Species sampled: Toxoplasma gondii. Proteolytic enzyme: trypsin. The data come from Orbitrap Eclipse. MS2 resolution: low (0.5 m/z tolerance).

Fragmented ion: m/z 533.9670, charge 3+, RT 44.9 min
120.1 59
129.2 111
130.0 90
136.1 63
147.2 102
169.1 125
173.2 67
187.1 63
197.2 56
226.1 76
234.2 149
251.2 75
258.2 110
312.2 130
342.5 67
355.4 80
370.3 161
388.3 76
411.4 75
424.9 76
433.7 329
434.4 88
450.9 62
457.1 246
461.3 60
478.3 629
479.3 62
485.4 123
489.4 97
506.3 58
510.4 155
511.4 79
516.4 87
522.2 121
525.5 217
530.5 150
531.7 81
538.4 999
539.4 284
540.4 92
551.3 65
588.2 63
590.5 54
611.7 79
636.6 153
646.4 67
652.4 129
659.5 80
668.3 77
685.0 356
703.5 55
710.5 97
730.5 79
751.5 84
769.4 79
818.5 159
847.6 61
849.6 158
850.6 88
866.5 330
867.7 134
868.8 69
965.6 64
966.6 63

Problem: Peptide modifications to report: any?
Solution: No, there is none to report.

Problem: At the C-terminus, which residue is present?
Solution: The residue is lysine (K).

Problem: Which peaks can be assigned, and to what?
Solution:
129.2 a1 or y1-H2O
147.2 y1
234.2 b4++
258.2 y2-NH3
370.3 b3
388.3 y3
433.7 y7++
489.4 y4
510.4 a5
538.4 b5
539.4 b5 M+1
652.4 y5
751.5 y6
849.6 b8
850.6 b8 M+1
866.5 y7
867.7 y7 M+1
965.6 y8

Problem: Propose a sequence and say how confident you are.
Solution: RNVPAPVDVYTIQK (99%)

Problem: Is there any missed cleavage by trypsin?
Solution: 1 missed: after R1.

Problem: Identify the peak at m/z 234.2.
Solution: mz=234.2; ion=b4++; description=the first 4 residues (RNVP), charge 2+